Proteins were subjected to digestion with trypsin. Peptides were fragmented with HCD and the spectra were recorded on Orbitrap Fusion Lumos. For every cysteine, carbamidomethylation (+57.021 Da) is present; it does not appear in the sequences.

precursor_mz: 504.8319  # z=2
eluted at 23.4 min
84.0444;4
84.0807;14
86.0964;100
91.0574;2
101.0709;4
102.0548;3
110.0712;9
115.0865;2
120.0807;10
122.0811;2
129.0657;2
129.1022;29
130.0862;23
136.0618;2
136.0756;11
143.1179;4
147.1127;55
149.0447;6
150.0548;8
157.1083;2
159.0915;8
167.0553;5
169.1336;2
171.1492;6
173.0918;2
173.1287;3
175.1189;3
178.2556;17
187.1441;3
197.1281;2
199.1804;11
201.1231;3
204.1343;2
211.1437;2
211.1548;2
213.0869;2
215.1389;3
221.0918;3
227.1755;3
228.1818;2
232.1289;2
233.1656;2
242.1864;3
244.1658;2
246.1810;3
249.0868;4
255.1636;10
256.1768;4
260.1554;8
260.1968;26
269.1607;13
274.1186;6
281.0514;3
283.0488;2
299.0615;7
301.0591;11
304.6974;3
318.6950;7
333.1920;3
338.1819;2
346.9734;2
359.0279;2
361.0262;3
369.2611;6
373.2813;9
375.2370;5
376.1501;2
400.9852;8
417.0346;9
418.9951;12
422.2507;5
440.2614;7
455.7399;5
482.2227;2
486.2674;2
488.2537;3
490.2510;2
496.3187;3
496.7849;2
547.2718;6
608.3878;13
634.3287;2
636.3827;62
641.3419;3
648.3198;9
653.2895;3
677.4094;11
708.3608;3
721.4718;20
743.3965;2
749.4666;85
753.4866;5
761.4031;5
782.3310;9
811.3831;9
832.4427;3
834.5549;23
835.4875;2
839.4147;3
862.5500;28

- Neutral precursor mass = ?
  1007.649 Da; that is (m/z − 1.00728) times 2.

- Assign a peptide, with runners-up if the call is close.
  RVPSPVLIK - 99%

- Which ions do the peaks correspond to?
  y1+ +K at 147.11 | y2+ +I at 260.20 | y3+ +L at 373.28 | y7+ at 753.49 | b2+ +RV at 256.18 | b4+ +PS at 440.26 | b5++ +P at 269.16 | b6+ +V at 636.38 | b6++ at 318.70 | b7+ +L at 749.47 | b7++ at 375.24 | b8+ +I at 862.55 | y1-H2O+ at 129.10 | y1-NH3+ at 130.09 | y2-H2O+ at 242.19 | b4-H2O+ at 422.25 | b5-H2O++ at 260.16 | a2+ at 228.18 | a6+ at 608.39 | a7+ at 721.47 | a8+ at 834.55 | precursor-NH3++ at 496.32 | int VP-CO at 169.13 | int VP at 197.13 | int LI-CO at 199.18 | int LI at 227.18 | imm. K-NH3 at 84.08 | imm. L/I at 86.10